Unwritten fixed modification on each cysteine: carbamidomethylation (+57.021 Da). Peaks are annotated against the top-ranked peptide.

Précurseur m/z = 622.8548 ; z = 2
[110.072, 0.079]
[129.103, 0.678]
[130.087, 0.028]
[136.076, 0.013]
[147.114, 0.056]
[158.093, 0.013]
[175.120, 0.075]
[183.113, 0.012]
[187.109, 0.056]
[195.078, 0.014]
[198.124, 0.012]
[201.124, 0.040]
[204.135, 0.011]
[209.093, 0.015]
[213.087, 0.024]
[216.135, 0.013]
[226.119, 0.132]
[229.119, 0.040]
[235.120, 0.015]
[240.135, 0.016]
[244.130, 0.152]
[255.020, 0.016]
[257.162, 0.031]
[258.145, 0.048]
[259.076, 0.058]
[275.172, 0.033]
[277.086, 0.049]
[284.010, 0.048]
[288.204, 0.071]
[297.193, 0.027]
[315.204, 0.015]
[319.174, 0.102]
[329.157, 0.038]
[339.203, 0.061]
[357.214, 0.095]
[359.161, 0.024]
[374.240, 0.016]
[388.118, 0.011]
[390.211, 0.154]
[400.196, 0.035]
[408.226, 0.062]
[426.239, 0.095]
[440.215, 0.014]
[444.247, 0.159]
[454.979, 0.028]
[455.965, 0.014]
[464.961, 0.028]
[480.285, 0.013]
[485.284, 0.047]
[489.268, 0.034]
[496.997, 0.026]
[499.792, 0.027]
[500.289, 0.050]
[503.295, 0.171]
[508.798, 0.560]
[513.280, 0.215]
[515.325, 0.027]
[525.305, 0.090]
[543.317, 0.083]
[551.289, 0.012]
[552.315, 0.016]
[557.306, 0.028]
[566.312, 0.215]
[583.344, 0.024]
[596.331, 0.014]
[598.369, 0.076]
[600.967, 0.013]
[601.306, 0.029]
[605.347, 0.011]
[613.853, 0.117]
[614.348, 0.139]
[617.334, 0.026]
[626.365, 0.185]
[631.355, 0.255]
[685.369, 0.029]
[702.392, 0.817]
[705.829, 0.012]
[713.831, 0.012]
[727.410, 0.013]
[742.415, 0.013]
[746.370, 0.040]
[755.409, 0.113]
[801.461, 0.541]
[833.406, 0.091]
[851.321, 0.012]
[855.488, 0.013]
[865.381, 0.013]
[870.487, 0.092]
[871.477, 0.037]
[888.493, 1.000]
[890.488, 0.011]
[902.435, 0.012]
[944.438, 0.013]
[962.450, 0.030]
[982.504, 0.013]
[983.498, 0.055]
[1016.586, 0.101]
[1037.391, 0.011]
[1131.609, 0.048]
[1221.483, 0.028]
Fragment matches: 888.493 -> y9+ | 702.392 -> y7+ | 508.798 -> y10++ | 801.461 -> y8+ | 631.355 -> y6+ | 566.312 -> y11++ | 503.295 -> y5+ | 444.247 -> b4+ | 390.211 -> y4+ | 244.130 -> int DK | 614.348 -> b6+ | 613.853 -> precursor-H2O++ | 319.174 -> y3+ | 1016.586 -> y10+ | 357.214 -> b3+ | 426.239 -> b4-H2O+ | 870.487 -> y9-H2O+ | 525.305 -> b5-H2O+ | 543.317 -> b5+ | 175.120 -> y1+ | 339.203 -> b3-H2O+ | 187.109 -> int SV | 500.289 -> y10-NH3++ | 258.145 -> int SVA | 1131.609 -> y11+ | 485.284 -> y5-H2O+ | 229.119 -> b2+ | 201.124 -> a2+ | 685.369 -> y7-NH3+ | 557.306 -> y11-H2O++ | 499.792 -> y10-H2O++ | 297.193 -> int KSV-H2O | 240.135 -> int SVA-H2O | 315.204 -> int KSV | 216.135 -> int KS | 158.093 -> y1-NH3+ | 742.415 -> b7+ | 198.124 -> int KS-H2O
Matches:
1) LDKSVAQLAGSR [99%]
Modifications: none | Formula: C52H93N17O18 | Precursor error: +5.3 ppm | Explained intensity: 66% | Backbone bonds with an ion: 10 of 11 | Protein: Pleckstrin homology domain-containing family O member 1 (PLEKHO1, Q53GL0) | Position in protein: 211-222

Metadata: Derived from Homo sapiens. For these spectra the fragmentation method was HCD.